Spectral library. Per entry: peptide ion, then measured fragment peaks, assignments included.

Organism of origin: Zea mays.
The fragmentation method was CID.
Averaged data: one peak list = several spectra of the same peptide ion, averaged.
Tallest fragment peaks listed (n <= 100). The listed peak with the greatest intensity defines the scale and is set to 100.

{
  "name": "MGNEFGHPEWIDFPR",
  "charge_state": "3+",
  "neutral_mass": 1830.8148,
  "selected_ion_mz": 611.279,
  "mz": [227.091,272.167,275.113,300.168,342.146,343.159,370.175,370.671,383.215,407.174,419.237,431.143,453.712,460.171,463.228,471.194,494.741,508.226,511.201,511.778,516.762,519.257,528.266,529.202,530.257,530.767,534.263,539.251,541.240,549.252,551.234,558.276,569.226,571.239,573.608,574.912,585.236,589.785,598.798,599.296,604.642,604.944,607.213,609.341,614.254,615.266,616.268,617.284,618.256,627.296,632.293,635.781,641.271,642.266,642.343,643.258,643.304,647.343,680.312,700.829,706.823,716.816,722.312,739.341,743.360,754.404,755.427,756.253,765.353,772.859,785.336,793.384,794.388,795.364,819.858,822.377,822.878,827.855,828.870,833.420,841.870,842.371,843.881,850.883,851.388,856.369,878.427,906.468,907.477,923.451,924.450,941.508,957.558,962.463,963.452,977.453,1020.576,1042.512,1059.510,1197.586],
  "intensity": [8,7,10,8,10,10,12,9,7,7,34,6,7,8,7,8,9,9,8,7,6,6,10,6,29,12,22,6,6,10,7,6,10,13,6,6,20,9,6,6,6,7,6,7,21,6,9,6,7,7,9,7,8,37,8,10,8,18,16,21,6,7,12,36,6,6,7,8,12,12,6,16,19,7,6,14,28,11,9,35,9,14,13,76,100,10,8,19,23,9,10,6,7,8,8,7,14,6,51,7],
  "label": ["","y2","a3","","","","","","","","y3","","","","","int(EFGH)","","","","","","","","","y8^2+","y8^2+ 13C","y4","","","","","","","","","","","y9-H2O^2+","y9^2+","y9^2+ 13C","","","","","","","","","","y10^2+","","","b11-NH3^2+","","","","","y5","","y11^2+","","","","","","","","b7-NH3","y12^2+","","","","","","","y13^2+","y13^2+ 13C","","","y6","y14-H2O^2+","y14-NH3^2+","","y14^2+","y14^2+ 13C","","","","","","","","","y7","y7 13C","","","y8-NH3","y8",""]
}
Certainty: near certain, 99%

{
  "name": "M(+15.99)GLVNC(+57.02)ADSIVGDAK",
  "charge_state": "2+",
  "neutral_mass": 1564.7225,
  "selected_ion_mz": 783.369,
  "mz": [218.145,318.143,333.206,417.210,489.251,531.247,534.289,589.276,602.349,625.289,626.757,636.348,638.812,639.319,668.321,736.361,742.846,744.818,745.375,751.358,752.370,774.851,775.328,775.386,776.316,785.034,785.717,798.403,804.398,816.414,823.420,875.432,930.456,1035.461,1054.992,1065.474,1067.479,1149.510,1197.619,1248.573],
  "intensity": [19,54,17,28,23,10,29,16,21,28,15,26,58,61,19,13,16,37,100,36,29,41,30,88,21,80,30,27,31,43,34,73,39,21,18,17,18,94,22,42],
  "label": ["y2","b3","","b4","y5","b5","","","y6","","","","","","","","","","","prec-CH4SO^2+","","prec-NH3^2+","","","","","","","y8","","","y9","","y10","","","","y11","","y12"]
}
Certainty: near certain, 99%

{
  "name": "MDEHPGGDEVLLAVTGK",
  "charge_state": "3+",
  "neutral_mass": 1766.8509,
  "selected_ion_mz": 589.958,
  "mz": [305.176,404.245,456.166,475.280,484.667,513.167,520.204,534.199,576.745,701.446,708.248,722.266,800.515,818.901,837.288,839.286,936.359,940.331,968.329,1039.403,1067.396,1180.478],
  "intensity": [18,23,7,82,23,14,14,14,9,100,6,9,16,23,10,20,9,8,86,7,65,20],
  "label": ["y3","y4","int(PGGDE)","y5","b9^2+","b4","","b10^2+","","y7","","","y8","y16^2+","","b8","","a9","b9","a10","b10","b11"]
}
Certainty: near certain, 99%

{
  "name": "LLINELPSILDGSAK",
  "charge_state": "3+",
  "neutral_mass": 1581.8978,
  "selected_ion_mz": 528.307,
  "mz": [362.196,363.194,425.227,444.236,453.228,454.290,459.213,471.259,477.222,481.220,538.316,555.337,566.308,584.337,590.305,668.422,679.391,696.419,703.389,772.417,790.420,800.399,862.497,869.454,870.468,887.474],
  "intensity": [18,9,11,32,14,13,14,17,45,7,6,15,22,22,85,14,18,27,37,11,77,13,13,32,19,100],
  "label": ["y4","y4 13C","","y9^2+","","b4","y5-H2O","","y5","","","","b5-NH3","","y6","a6","b6-NH3","b6","y7","y8-H2O","y8","","b8-H2O","y9-H2O","y9-H2O 13C","y9"]
}
Certainty: near certain, 99%